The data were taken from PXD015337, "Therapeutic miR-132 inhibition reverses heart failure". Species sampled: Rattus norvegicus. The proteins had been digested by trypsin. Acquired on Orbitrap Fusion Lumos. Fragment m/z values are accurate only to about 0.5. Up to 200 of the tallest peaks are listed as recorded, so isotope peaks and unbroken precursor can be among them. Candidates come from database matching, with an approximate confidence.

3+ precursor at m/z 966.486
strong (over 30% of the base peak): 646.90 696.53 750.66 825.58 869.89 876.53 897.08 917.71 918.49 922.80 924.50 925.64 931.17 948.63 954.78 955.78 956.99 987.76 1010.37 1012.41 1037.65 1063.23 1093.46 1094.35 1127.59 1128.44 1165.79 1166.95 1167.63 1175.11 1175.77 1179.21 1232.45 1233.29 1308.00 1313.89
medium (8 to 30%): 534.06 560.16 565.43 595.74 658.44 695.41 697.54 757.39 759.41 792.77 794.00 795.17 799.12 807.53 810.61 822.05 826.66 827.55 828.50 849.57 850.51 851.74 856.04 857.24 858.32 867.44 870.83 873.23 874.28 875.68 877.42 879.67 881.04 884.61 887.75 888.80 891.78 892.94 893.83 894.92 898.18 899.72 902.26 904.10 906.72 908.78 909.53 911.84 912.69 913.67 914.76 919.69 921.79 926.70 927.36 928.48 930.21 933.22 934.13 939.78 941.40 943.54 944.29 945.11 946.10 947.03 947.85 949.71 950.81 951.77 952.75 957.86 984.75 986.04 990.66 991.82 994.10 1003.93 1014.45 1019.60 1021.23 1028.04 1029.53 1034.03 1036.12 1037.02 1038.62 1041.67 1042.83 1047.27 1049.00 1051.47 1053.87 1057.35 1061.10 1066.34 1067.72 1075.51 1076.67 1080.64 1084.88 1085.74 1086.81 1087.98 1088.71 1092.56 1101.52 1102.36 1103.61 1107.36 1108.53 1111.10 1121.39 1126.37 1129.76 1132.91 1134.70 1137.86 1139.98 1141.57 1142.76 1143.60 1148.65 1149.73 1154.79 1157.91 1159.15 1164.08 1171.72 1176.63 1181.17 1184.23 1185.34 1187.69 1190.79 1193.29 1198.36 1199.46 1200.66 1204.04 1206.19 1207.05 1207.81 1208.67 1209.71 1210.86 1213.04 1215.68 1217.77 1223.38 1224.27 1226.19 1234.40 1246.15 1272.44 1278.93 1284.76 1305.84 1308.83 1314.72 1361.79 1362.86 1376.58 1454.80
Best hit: TGLYNYYDDEKEKLQLVEMPLAHK - high
Monoisotopic mass: 2896.4317 Da | Matched intensity: 19% | Cleavages seen: 14 of 23 | Precursor neutral mass: 2896.436 Da | Stretches of unproven order: T1-L3, E10-K13, P20-A22, H23-K24
Peak annotations: 1232.45 -> y20++, 924.50 -> y8, 1037.65 -> y9, 931.17 -> b15++, 1175.11 -> y19++, 954.78 -> y16++, 825.58 -> y7, 1012.41 -> y17++, 925.64 -> y8 isotope, 987.76 -> b16++, 897.08 -> y15++, 1166.95 -> b19++, 876.53 -> y21+++, 1313.89 -> y21++, 1308.00 -> b22++, 696.53 -> y6, 1165.79 -> y10, 1038.62 -> y9 isotope, 565.43 -> y5, 826.66 -> y7 isotope, 810.61 -> b13++, 697.54 -> y6 isotope